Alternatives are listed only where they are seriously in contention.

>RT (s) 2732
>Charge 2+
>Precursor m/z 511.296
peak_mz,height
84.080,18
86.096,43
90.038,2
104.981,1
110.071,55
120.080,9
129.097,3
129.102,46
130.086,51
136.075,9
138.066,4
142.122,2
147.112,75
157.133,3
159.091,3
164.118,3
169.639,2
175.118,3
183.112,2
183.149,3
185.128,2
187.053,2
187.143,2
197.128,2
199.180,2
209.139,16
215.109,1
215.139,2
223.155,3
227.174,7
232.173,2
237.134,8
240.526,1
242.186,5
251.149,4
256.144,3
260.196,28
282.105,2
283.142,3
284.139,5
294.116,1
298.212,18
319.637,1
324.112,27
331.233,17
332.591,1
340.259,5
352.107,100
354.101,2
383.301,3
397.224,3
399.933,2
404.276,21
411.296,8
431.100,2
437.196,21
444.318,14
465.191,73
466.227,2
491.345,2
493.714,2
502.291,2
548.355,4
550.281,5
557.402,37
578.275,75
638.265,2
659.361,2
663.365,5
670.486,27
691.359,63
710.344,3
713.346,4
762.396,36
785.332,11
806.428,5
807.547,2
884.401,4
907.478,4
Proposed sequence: C(pyrocam)AHILLALK - leaning
Ion assignments: 84.08 -> K-NH3 immonium | 86.10 -> L/I immonium | 110.07 -> H immonium | 129.10 -> y1-H2O | 130.09 -> y1-NH3 | 147.11 -> y1 | 157.13 -> int. LA-CO | 185.13 -> int. LA | 187.05 -> a2 | 199.18 -> int. IL-CO | 223.16 -> int. HI-CO | 227.17 -> int. IL | 242.19 -> y2-H2O | 251.15 -> int. HI | 260.20 -> y2 | 298.21 -> int. LLA | 324.11 -> a3 | 331.23 -> y3 | 340.26 -> int. ILL | 352.11 -> b3 | 404.28 -> y7²⁺ | 411.30 -> int. ILLA | 437.20 -> a4 | 444.32 -> y4 | 465.19 -> b4 | 502.29 -> precursor-H2O²⁺ | 550.28 -> a5 | 557.40 -> y5 | 578.28 -> b5 | 663.37 -> a6 | 670.49 -> y6 | 691.36 -> b6 | 762.40 -> b7 | 807.55 -> y7

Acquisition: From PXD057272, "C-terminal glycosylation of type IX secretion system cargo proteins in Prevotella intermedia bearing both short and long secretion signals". The specimen is from Prevotella intermedia ATCC 25611 = DSM 20706. Protein digestion was performed with trypsin. The mass spectrometer used for acquisition was Orbitrap Fusion Lumos.